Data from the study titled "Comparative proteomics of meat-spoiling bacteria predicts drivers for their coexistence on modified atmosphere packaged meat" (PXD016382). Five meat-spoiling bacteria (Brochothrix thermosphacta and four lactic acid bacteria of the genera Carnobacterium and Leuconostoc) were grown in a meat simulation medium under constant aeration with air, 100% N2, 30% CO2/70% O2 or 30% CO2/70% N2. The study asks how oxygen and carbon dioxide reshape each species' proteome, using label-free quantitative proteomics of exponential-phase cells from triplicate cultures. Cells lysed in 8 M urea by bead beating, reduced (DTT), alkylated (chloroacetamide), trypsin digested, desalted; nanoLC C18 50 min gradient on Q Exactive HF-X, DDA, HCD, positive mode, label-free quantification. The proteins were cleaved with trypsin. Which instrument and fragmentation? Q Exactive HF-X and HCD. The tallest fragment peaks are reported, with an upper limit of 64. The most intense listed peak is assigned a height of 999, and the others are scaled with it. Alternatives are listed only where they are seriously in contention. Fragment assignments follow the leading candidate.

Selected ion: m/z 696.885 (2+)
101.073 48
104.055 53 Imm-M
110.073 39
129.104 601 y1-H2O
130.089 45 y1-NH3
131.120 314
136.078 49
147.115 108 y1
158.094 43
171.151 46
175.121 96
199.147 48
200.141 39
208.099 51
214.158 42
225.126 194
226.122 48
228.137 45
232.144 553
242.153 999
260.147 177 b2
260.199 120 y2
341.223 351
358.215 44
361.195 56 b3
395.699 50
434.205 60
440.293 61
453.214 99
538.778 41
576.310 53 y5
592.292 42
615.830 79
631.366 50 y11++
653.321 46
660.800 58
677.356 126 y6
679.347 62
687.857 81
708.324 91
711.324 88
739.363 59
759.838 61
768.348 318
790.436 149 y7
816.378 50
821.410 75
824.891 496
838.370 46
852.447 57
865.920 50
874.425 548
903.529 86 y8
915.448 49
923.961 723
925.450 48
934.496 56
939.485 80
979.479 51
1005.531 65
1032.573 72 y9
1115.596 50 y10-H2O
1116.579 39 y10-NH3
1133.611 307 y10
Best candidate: MKTELLTSNDIK (99%)
Modified residues: none; Formula: C59H105N15O21S; Share of listed intensity explained: 24%; Cleavages seen: 9 of 11; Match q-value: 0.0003; Residues the ladder does not order: S8-D10